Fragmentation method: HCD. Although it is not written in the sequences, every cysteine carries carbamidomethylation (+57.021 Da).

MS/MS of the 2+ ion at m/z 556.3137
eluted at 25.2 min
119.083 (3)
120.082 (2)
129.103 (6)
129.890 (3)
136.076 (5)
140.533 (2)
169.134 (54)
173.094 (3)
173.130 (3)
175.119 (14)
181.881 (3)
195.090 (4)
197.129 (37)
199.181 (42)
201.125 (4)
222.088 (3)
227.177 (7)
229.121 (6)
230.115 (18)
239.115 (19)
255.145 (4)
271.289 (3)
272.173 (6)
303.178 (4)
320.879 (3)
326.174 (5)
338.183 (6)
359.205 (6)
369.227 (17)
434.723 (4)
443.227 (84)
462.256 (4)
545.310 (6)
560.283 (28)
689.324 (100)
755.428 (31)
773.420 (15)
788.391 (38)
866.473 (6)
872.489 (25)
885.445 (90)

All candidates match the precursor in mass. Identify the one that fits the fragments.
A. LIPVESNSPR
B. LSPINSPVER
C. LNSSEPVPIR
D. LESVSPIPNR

LIPVESNSPR (A).

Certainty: secure
Peak assignments: 175.119 (y1 +R), 272.173 (y2 +P), 359.205 (y3 +S), 560.283 (y5 +SN), 689.324 (y6 +E), 788.391 (y7 +V), 885.445 (y8 +P), 443.227 (y8++), 227.177 (b2 +LI), 255.145 (y2-NH3), 199.181 (a2), 169.134 (internal PV-CO), 197.129 (internal PV), 201.125 (internal VE-CO), 229.121 (internal VE), 326.174 (internal PVE)